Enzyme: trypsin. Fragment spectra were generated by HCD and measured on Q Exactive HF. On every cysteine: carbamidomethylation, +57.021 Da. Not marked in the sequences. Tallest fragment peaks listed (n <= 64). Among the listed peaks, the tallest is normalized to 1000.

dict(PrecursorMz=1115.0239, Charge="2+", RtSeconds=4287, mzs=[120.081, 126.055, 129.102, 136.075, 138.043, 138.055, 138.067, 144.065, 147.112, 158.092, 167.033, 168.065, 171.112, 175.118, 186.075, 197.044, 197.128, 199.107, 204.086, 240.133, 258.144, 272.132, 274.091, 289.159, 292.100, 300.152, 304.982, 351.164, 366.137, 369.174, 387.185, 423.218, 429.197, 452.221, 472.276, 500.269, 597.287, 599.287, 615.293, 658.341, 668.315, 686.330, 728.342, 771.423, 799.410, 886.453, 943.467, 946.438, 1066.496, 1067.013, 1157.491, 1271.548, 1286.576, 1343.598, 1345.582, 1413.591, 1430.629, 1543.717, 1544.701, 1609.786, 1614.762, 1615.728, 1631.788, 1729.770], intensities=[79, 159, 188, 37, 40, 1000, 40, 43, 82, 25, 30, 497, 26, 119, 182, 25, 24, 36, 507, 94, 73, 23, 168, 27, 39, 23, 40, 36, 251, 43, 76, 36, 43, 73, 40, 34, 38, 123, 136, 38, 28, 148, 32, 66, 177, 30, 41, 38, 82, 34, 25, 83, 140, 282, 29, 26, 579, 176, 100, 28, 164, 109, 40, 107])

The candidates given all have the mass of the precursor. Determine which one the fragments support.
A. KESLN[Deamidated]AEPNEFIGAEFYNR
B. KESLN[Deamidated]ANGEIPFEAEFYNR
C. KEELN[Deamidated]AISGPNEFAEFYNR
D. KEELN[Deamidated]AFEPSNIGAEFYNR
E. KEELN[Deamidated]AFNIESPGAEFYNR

(C)

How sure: 99%
Fragment ions:
- 120.08: Imm-F
- 136.08: Imm-Y
- 158.09: y1-17
- 175.12: y1
- 240.13: b2-18
- 258.14: b2
- 272.13: y2-17
- 289.16: y2
- 300.15: int. LN[Deamidated]A
- 369.17: b3-18
- 387.19: b3
- 429.20: int. ELN[Deamidated]A
- 452.22: y3
- 472.28: a4
- 500.27: b4
- 597.29: b5-18
- 599.29: y4
- 615.29: b5
- 658.34: a6
- 668.32: b6-18
- 686.33: b6
- 728.34: y5
- 771.42: a7
- 799.41: b7
- 886.45: b8
- 943.47: b9
- 946.44: y7
- 1286.58: y10
- 1343.60: y11
- 1413.59: y12-17
- 1430.63: y12
- 1543.72: y13
- 1614.76: y14
- 1729.77: y15